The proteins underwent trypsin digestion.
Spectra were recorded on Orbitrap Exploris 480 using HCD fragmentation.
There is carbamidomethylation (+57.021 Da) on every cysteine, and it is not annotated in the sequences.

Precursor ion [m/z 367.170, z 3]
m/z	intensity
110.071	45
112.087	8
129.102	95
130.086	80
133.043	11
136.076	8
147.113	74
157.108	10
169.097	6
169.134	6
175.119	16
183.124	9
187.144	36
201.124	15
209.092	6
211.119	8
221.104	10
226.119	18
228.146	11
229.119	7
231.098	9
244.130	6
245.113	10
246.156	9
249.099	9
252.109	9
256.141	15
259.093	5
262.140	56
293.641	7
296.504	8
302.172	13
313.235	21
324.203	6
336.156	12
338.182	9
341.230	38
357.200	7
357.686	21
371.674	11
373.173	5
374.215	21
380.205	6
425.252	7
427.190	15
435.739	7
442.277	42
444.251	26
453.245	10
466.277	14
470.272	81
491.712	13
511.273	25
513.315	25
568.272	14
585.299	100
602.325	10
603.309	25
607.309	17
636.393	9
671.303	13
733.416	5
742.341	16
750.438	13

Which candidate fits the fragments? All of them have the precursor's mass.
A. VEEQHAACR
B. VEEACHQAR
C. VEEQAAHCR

Candidate B: VEEACHQAR.

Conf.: very strong
Peak identities: 110.071 [immonium H], 112.087 [immonium R-NH3], 133.043 [immonium C(cam)], 157.108 [y1-H2O], 175.119 [y1], 201.124 [a2], 228.146 [y2-H2O], 229.119 [b2], 246.156 [y2], 256.141 [y4(2+)], 336.156 [y5(2+)], 371.674 [y6(2+)], 374.215 [y3], 427.190 [y7-H2O(2+)], 491.712 [y8-H2O(2+)], 511.273 [y4], 671.303 [y5], 742.341 [y6]